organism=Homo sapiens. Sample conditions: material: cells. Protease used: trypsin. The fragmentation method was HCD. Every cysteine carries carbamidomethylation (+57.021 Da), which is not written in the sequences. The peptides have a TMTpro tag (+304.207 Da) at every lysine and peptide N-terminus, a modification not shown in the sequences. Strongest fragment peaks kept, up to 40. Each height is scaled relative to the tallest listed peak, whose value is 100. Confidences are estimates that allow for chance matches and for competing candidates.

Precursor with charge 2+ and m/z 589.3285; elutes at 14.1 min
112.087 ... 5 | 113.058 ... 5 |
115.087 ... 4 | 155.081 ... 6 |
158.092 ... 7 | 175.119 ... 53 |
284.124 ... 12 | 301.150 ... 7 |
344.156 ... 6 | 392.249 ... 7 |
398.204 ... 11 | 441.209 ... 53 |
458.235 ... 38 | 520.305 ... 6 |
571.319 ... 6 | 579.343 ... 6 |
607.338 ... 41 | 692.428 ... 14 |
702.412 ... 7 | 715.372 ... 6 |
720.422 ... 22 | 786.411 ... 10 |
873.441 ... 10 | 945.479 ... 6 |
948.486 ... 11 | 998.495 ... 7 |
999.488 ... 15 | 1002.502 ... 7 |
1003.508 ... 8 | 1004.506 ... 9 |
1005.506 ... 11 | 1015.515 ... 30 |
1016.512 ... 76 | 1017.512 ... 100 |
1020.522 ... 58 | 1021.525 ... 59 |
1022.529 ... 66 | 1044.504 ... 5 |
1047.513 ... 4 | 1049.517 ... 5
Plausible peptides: {"SAGSIPGER": "very high, 99%"}
Modified residues: only the fixed ones; Molecular formula: C43[13C]7H85N13[15N]2O17; Monoisotopic mass: 1176.6423 Da; Mass error: +0.1 ppm; Share of listed intensity explained: 36%; Backbone bonds with an ion: 6 of 8; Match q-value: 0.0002; From protein: Transcription factor p65 (RELA, Q04206); Location: 42-50; Order taken from the database: P6-E8
Ion assignments: 175.119 (y1); 458.235 (y4); 571.319 (y5); 715.372 (y7); 786.411 (y8); 392.249 (b1); 520.305 (b3); 607.338 (b4); 720.422 (b5); 158.092 (y1-NH3); 344.156 (y3-NH3); 441.209 (y4-NH3); 702.412 (b5-H2O); 579.343 (a4); 692.428 (a5); 284.124 (internal-PGE); 112.087 (Imm-R-NH3)